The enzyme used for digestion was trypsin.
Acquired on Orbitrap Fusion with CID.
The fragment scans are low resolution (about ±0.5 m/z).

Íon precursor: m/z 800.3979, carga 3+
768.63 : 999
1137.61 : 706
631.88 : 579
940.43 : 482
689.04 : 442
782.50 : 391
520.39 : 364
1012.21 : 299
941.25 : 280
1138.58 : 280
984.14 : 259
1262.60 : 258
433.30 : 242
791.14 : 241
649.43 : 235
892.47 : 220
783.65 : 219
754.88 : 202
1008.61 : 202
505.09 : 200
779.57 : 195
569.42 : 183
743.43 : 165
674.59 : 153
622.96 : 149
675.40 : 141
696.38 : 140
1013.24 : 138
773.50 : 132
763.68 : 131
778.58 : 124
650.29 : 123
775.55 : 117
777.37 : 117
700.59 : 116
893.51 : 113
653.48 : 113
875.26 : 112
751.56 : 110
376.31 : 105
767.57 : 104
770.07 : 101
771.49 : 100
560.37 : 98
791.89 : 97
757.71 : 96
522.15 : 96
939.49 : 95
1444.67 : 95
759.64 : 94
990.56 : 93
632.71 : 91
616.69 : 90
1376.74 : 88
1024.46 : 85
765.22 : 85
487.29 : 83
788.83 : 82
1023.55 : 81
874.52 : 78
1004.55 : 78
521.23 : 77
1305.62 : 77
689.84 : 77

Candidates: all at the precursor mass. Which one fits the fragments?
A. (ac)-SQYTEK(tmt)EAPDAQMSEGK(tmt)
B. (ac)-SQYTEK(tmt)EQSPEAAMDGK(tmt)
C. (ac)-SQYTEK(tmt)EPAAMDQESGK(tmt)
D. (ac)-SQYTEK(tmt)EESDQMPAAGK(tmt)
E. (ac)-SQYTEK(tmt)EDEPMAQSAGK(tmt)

Choice C, (ac)-SQYTEK(tmt)EPAAMDQESGK(tmt). Matched b and y ion counts: 17 for A, 14 for B, 24 for C, 14 for D and 14 for E.

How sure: 0.99
Annotated peaks:
376.31: y1
433.30: y2
520.39: y3
521.23: y3+i
522.15: b4
569.42: b7^2
622.96: y10-H2O^2
631.88: y10^2
649.43: y4
650.29: y4+i
653.48: b9^2
689.04: b10^2
696.38: y11^2
757.71: y16^3
777.37: y5
874.52: y6-H2O
875.26: y12^2
892.47: y6
893.51: y6+i
939.49: y13^2
940.43: b14^2
984.14: b15^2
1008.61: b6
1023.55: y7
1137.61: b7
1138.58: b7+i
1262.60: y10
1305.62: b9
1376.74: b10